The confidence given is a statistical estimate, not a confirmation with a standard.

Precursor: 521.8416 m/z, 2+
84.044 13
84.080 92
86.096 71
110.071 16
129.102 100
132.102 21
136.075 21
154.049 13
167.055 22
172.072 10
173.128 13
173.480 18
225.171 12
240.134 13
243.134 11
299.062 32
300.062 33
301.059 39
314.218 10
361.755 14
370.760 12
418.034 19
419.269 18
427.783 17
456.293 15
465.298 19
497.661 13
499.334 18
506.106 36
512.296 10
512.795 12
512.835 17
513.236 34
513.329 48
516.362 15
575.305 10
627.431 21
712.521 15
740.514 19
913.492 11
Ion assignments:
y(1): 132.102
b(4): 499.334
b(5): 627.431
b(5)²⁺: 314.218
b(6): 740.514
b(6)²⁺: 370.760
b(7)²⁺: 427.783
b(8)²⁺: 456.293
b(6)-H2O²⁺: 361.755
b(7)-NH3²⁺: 419.269
a(6): 712.521
p-H2O²⁺: 512.835
p-NH3²⁺: 513.329
imm K-NH3: 84.080
imm L/I: 86.096
First choice: RLTKKLNGL
Certainty: 99%
PTMs: none
Monoisotopic mass: 1041.6659 Da
Precursor mass error: +2.7 ppm
Bonds covered: 5 of 8
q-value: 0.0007
Neutral mass: 1041.669 Da
Order not shown by the fragments: R1-K4

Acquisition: Source species: Homo sapiens. Sample details: run type: fraction series; strain: SK-N-MC expressing HLA-A*02:01; material: cells; health: Ewing sarcoma; treatment: interferon gamma; dose: 100 IU/mL; time: 24 h; extract: HLA class I peptides (bb7.2 immunoprecipitation); fraction: 5. The experiment did not involve protease digestion of the sample. Spectra were acquired by HCD fragmentation; the instrument was Orbitrap Fusion.